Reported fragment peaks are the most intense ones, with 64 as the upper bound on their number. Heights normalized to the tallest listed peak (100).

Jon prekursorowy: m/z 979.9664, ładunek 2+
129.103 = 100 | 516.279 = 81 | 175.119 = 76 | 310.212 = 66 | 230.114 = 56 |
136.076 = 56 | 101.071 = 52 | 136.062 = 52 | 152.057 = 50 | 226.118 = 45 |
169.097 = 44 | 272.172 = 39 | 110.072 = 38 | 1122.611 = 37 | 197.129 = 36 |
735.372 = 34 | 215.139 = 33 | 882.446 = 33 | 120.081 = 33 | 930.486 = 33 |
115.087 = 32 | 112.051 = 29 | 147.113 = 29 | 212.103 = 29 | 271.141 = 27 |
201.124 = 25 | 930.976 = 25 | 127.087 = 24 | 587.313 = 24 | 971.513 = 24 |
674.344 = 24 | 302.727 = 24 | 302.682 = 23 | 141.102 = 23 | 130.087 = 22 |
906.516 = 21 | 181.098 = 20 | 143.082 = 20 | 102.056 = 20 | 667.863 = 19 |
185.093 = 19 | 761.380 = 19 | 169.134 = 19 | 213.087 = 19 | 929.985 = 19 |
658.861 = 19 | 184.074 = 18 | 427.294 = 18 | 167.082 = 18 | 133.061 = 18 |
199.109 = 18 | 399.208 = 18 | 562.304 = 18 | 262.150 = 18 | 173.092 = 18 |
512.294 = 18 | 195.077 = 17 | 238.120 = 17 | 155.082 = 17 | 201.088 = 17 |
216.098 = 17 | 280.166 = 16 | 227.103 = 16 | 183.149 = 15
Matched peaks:
* 147.11 = y1
* 516.28 = y5
* 587.31 = y6
* 674.34 = y7
* 761.38 = y8
* 971.51 = y10
* 215.14 = b2
* 427.29 = b4
* 129.10 = y1-18
* 130.09 = y1-17
* 201.12 = y2-17
* 197.13 = b2-18
* 310.21 = b3-18
* 930.98 = parent-98^2
Peptide call: LTLVVT(ph)NS(ph)PLSSAPNSAK
Match probability: 0.90
Alternatives: n/a
Modifications: phosphorylation on T6 and phosphorylation on S8 | Elemental formula: C78H137N21O33P2 | Monoisotopic mass: 1957.9163 Da | Error: +1.0 ppm | Share of listed intensity explained: 28% | Backbone bonds with an ion: 8 of 17 | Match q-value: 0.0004 | Source protein: Uncharacterized protein (NCU07192, Q1K5V2) | Residues: 47-64 | Order taken from the database: L1-T2, L3-V4, V5-S8, P9-L10, P14-A17

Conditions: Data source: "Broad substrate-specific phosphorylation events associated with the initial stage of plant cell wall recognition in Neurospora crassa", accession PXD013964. Organism(s): Neurospora crassa. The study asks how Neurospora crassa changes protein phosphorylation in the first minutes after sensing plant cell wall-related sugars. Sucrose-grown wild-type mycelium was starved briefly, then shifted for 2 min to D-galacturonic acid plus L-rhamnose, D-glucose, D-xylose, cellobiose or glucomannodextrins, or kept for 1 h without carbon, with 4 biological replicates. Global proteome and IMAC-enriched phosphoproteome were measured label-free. The protease used was trypsin. Acquisition instrument: Q Exactive.